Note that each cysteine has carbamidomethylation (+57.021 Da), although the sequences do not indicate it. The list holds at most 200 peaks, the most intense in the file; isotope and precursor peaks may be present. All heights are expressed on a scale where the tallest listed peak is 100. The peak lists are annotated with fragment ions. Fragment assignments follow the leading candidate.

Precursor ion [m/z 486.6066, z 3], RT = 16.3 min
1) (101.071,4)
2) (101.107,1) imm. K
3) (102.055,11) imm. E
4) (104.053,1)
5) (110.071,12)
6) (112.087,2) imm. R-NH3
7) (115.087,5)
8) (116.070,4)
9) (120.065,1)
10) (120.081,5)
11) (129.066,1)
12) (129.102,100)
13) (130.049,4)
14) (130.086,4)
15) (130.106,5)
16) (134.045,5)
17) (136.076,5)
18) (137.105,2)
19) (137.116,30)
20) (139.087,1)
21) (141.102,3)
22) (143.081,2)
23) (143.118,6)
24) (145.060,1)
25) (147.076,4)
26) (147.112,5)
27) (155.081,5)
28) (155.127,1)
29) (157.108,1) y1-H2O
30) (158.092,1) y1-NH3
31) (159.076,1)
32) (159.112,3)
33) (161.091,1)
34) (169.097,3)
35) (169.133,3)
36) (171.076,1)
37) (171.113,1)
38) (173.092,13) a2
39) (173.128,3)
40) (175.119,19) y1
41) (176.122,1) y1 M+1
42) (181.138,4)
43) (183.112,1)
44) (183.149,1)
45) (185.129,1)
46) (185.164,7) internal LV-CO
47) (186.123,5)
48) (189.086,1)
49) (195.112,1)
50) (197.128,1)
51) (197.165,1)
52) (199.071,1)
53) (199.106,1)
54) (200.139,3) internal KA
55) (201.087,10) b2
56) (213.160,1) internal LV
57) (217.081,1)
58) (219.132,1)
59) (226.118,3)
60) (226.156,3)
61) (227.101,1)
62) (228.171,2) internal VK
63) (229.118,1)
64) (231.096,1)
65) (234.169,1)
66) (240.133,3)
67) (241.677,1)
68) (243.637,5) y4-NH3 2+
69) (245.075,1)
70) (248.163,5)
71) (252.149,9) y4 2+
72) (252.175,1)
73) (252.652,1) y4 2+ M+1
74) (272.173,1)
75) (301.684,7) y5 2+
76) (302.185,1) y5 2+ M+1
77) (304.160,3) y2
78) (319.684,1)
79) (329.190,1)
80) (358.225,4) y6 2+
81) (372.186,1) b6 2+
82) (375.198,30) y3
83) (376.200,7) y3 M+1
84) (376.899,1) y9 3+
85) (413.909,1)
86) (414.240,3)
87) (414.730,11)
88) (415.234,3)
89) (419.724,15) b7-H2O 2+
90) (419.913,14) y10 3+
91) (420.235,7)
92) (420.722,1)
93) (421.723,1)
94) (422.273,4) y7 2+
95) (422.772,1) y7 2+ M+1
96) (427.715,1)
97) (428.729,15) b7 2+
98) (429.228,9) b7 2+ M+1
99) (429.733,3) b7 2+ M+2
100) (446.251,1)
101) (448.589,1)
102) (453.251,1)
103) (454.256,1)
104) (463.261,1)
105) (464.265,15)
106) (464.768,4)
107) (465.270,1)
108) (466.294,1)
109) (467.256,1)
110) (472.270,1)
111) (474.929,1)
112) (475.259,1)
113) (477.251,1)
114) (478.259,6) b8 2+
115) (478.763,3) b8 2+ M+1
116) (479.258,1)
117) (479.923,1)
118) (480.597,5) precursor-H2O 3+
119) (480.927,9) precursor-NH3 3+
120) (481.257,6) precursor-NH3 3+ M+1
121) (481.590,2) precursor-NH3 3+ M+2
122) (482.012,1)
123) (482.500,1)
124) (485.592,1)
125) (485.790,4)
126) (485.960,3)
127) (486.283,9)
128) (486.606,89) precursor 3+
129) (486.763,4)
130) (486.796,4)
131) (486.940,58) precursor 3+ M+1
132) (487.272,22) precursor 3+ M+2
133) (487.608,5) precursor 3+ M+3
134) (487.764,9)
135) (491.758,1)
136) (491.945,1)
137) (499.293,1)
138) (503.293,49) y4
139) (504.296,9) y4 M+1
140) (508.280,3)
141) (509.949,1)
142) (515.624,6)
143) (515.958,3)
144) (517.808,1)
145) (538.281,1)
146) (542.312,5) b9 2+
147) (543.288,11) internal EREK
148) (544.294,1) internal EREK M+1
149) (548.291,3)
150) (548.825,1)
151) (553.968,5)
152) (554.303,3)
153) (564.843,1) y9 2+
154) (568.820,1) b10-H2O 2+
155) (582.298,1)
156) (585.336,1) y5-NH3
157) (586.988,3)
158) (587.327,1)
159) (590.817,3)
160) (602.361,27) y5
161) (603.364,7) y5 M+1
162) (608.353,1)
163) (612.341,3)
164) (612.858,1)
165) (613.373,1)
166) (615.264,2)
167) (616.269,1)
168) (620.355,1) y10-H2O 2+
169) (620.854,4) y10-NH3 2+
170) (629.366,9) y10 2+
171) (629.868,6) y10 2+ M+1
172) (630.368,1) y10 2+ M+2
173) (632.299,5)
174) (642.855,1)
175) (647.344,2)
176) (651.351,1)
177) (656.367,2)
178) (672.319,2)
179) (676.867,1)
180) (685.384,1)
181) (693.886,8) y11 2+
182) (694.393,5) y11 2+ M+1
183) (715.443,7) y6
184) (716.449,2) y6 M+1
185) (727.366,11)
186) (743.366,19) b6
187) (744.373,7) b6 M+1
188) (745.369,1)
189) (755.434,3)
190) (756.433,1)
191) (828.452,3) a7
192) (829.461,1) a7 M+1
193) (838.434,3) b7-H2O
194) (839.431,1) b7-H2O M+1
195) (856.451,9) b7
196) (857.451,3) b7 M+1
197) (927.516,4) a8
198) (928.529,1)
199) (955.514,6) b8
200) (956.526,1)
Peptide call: AEEREKLVKAER [firm, 99%]
Elemental formula: C61H108N20O21 | Calculated monoisotopic mass: 1456.7998 Da | Error: -1.2 ppm | Explained intensity: 57% | Taxon: Homo sapiens | Stretches of unproven order: R4-E5

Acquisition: Source organism: Homo sapiens. Sample details: material: cell lysate; method: SILAC, Q Exactive; silac pair: MCF-10A vs MCF-7. Fragmentation type: HCD.